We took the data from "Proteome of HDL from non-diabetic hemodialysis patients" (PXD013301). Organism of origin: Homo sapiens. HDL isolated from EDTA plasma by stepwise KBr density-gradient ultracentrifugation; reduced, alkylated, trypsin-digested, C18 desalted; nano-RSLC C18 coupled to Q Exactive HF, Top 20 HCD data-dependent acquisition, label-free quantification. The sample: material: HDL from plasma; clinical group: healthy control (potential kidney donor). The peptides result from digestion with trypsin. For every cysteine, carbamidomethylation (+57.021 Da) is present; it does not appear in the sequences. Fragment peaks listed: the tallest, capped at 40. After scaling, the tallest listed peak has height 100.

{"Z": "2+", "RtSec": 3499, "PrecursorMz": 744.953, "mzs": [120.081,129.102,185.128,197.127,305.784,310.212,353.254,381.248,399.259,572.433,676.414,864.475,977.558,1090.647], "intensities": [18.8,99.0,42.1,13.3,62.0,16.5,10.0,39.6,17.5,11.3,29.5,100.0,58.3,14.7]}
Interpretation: IALTLLGMGLALFR
Estimated probability: 90%
Elemental formula: C70H121N17O16S
Calculated mass: 1487.8898 Da
Bond coverage: 5 of 13
From protein: Serum paraoxonase/arylesterase 1 (PON1, P27169)
Species: Homo sapiens
Assignments: [(120.081, "immonium F"), (185.128, "b2"), (381.248, "b4-H2O"), (399.259, "b4"), (676.414, "y6"), (864.475, "y8"), (977.558, "y9"), (1090.647, "y10")]